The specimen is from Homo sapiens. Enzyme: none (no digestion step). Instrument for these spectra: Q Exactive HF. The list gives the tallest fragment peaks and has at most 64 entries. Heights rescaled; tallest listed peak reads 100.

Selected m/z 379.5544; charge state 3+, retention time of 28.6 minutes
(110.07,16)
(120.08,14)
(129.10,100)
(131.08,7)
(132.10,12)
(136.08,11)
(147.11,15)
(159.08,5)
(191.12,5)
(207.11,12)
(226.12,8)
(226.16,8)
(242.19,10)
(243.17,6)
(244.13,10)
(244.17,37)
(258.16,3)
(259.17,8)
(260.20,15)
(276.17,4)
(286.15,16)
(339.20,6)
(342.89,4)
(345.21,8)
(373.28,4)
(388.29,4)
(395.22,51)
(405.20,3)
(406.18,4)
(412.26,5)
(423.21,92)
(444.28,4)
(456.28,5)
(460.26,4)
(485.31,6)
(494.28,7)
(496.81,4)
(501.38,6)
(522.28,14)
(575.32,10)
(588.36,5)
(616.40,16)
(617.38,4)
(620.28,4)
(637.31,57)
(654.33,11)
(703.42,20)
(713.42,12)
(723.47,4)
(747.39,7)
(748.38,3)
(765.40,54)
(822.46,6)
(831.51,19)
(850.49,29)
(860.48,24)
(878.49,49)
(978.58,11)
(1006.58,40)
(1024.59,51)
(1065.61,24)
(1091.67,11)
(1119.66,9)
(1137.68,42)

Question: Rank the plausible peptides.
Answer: ASFKKMVTPK (prob. 99%)

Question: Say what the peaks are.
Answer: 120.08 (Imm-F), 129.10 (y1-H2O), 131.08 (a2), 147.11 (y1), 159.08 (b2), 226.16 (y2-H2O), 244.17 (y2), 345.21 (y3), 444.28 (y4), 575.32 (y5), 703.42 (y6), 831.51 (y7), 978.58 (y8), 1065.61 (y9)
Likely interfering peptide: REHVDKLKI (3+), giving 132.10 (y1), 260.20 (y2), 286.15 (b2), 373.28 (y3), 423.21 (b3), 501.38 (y4), 522.28 (b4), 616.40 (y5), 637.31 (b5), 765.40 (b6), 878.49 (b7), 1006.58 (b8)